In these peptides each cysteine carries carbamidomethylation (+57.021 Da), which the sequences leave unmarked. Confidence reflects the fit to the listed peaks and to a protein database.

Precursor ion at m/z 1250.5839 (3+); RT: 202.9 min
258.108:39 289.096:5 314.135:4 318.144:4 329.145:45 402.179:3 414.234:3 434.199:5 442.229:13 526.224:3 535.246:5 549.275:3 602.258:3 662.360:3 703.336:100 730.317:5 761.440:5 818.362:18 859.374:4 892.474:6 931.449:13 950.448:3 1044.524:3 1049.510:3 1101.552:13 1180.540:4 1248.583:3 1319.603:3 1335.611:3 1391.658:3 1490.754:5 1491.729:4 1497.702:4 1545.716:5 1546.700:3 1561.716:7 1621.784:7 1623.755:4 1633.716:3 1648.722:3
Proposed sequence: DAAAICQPSAGVHIVMPGYYSPESM[Oxidation]GLLDPATSDGR
Certainty: very high
Formula: C160H249N43O55S3
Precursor error: +3.4 ppm
Bonds covered: 18 of 35
Protein match: Glycerol-3-phosphate dehydrogenase, mitochondrial (GPD2, P43304)
Residues: 304-339
Species: Homo sapiens
Residues whose order the peaks leave open: D1-A3, P8-I14, P17-S21, P22-E23, P30-A31, S33-R36
Marked peaks:
258.11 b3
289.10 int. CQ
314.14 int. SPE
318.14 int. PGY
329.15 b4
402.18 int. ICQ
414.23 a5
434.20 y4
442.23 b5
535.25 y5
549.28 int. PSAGVH
602.26 b6
703.34 y7
730.32 b7
818.36 y8
931.45 y9
1044.52 y10
1101.55 y11
1248.58 y12
1335.61 y13
1391.66 b14
1490.75 b15
1561.72 y15
1621.78 b16

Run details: Source organism: Homo sapiens. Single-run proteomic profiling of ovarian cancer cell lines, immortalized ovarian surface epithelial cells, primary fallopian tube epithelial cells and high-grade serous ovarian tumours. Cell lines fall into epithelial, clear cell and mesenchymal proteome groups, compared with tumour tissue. Conditions of this sample: material: cell line; strain: COV318. The proteins were cleaved with trypsin. The method of fragmentation was HCD.